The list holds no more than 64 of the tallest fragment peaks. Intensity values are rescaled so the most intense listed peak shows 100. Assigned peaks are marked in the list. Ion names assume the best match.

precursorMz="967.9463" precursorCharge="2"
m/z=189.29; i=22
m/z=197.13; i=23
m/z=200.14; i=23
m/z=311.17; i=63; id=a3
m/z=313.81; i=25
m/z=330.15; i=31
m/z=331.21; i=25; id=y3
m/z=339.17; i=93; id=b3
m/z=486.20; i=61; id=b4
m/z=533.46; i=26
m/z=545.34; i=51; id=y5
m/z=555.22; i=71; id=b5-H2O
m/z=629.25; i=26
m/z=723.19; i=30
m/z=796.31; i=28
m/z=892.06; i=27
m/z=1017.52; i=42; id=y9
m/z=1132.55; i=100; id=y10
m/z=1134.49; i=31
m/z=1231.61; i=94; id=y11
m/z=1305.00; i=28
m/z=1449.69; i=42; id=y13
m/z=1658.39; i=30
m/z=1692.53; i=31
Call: (pyro)-QNIM(ox)SMVDDIEDLTGVR
ID confidence: 0.90
PTMs: cyclisation to pyroglutamate on the N-terminus and oxidation on M4 | Elemental formula: C79H131N21O31S2 | Share of listed intensity explained: 63% | Bonds covered: 7 of 16 | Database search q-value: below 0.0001 | Neutral mass: 1933.878 Da

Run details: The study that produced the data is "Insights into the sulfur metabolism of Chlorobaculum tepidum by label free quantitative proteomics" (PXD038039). The sample is from Chlorobaculum tepidum TLS. Experimental condition: material: whole cell lysate; time: 20 hours post incubation. Protease: trypsin. Method used for fragmentation: HCD.